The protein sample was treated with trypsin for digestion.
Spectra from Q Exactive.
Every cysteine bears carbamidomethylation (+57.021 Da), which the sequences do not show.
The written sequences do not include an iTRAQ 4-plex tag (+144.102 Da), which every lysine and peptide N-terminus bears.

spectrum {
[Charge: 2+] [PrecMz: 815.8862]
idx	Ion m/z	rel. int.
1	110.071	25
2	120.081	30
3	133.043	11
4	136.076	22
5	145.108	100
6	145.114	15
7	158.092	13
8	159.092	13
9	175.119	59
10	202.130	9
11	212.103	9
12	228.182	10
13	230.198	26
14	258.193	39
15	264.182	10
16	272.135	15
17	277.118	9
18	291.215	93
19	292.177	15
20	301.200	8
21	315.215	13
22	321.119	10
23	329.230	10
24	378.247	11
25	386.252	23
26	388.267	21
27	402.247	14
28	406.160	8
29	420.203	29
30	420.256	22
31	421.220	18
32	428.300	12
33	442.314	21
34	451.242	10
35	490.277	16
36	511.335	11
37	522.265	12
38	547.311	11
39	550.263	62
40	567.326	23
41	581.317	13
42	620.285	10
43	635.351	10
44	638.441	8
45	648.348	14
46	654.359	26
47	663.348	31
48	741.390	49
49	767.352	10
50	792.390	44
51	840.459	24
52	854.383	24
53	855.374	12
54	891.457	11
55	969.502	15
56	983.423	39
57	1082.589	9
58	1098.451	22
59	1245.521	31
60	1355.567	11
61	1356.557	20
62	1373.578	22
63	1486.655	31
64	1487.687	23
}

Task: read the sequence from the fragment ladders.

Precursor: m/z 815.8862; charge: 2+; neutral mass: 1629.758 Da.

We read the y series from the C-terminus, starting from water plus a proton (19.018):
y1 175.119: +156.101 = R
y3 420.203: +245.084 = possibly M + N (order not shown)
y5 620.285: +200.082 = possibly A + E (order not shown)
y6 767.352: +147.067 = F
y7 854.383: +87.031 = S
y8 983.423: +129.040 = E
y9 1098.451: +115.028 = a gap consistent with D
y10 1245.521: +147.070 = F
y11 1373.578: +128.057 = Q
Spacing between the final y ion and MH+: 257.19 = L/I with the terminal +144.10

Here is the b series, read from the N-terminus and starting from a proton (1.007):
b1 258.193: +257.186 = L/I with the terminal +144.10
b2 386.252: +128.059 = Q
b4 648.348: +262.096 = possibly D + F, or M + M (order not shown)

That gives LQF[gap 115.028]ESF[gap 200.082][gap 245.084]R; these steps do not settle the rest. L is written for L/I.

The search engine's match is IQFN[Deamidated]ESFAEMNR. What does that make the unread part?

- N[Deamidated]: calculated 115.027, observed 115.028
- AE: calculated 200.080, observed 200.082
- MN: calculated 245.083, observed 245.084
Peptide mass: 1629.758 Da (calculated).

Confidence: 0.99
Annotated peaks:
175.119	y1
420.203	y3
620.285	y5
767.352	y6
854.383	y7
983.423	y8
1098.451	y9
1245.521	y10
1373.578	y11
258.193	b1
386.252	b2
648.348	b4
158.092	y1-NH3
272.135	y2-NH3
1355.567	y11-H2O
1356.557	y11-NH3
230.198	a1
120.081	imm F
145.108	tag ion